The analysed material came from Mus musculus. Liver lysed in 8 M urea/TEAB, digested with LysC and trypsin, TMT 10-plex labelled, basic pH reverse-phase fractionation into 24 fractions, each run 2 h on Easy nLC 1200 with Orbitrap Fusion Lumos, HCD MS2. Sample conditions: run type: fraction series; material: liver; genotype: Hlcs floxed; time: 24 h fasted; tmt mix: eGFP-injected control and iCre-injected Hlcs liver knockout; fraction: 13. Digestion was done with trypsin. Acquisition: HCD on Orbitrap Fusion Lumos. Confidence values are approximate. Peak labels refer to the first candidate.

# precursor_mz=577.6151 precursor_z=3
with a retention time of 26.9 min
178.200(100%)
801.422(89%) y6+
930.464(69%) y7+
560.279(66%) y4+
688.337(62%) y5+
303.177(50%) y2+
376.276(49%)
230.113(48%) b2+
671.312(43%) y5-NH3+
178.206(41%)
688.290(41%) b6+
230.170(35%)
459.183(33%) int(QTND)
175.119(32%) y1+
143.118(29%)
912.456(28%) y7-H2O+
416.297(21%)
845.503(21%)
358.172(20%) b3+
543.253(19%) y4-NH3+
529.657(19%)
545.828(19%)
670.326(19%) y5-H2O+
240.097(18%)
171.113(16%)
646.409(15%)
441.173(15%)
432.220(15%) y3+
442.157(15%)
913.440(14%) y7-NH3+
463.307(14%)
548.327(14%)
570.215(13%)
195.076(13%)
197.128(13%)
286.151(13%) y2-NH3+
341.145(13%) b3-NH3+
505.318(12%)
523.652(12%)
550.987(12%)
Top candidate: TQQTNDIELQQEQR
Confidence in the match: 0.99
Modified residues: none; Elemental formula: C69H115N23O29; Calculated monoisotopic mass: 1729.8231 Da; Precursor error: +0.2 ppm; Backbone bonds with an ion: 10 of 13; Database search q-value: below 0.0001; Protein: Beta-mannosidase (Manba, Q8K2I4); Taxon: Mus musculus; Order taken from the database: T1-Q2, T4-D6